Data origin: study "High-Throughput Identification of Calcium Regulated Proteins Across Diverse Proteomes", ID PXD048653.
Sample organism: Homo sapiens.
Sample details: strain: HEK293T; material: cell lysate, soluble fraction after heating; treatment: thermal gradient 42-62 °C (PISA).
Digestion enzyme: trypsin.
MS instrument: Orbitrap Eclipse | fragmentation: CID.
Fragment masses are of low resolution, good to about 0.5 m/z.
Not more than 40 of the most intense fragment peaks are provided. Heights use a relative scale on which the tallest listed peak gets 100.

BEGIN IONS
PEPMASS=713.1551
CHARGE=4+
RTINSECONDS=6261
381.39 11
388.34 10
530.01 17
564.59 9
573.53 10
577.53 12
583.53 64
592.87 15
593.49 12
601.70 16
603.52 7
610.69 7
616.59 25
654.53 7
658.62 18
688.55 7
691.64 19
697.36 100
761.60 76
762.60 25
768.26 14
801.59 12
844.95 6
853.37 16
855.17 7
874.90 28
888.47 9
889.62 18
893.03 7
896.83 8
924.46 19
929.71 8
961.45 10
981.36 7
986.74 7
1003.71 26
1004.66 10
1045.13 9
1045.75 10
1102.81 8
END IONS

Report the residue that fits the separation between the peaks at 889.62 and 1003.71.
The gap equals 114.09 and corresponds to asparagine (N), which has a residue mass of 114.04.

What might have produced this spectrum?
RLTVMSLQESGLK(tmtpro)VNQPASFAIR
Est. probability: 99%

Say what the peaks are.
593.49 (y5); 761.60 (y7); 381.39 (y7 2+); 889.62 (y8); 1003.71 (y9); 1102.81 (y10); 768.26 (y11 2+); 853.37 (y13 2+); 896.83 (y14 2+); 961.45 (y15 2+); 688.55 (b6); 801.59 (b7); 929.71 (b8); 530.01 (b9 2+); 658.62 (b12 2+); 874.90 (b13 2+); 924.46 (b14 2+); 616.59 (b14 3+); 981.36 (b15 2+); 654.53 (b15 3+); 1045.13 (b16 2+); 697.36 (b16 3+); 986.74 (y9-NH3); 573.53 (b10 2+ or a5); 583.53 (b13 3+ or b5-H2O); 762.60 (y7 13C); 1004.66 (y9 13C)

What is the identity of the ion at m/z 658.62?
The peak at m/z 658.62 is the ion b12 2+, which here means the first 12 residues (RLTVMSLQESGL), charge 2+.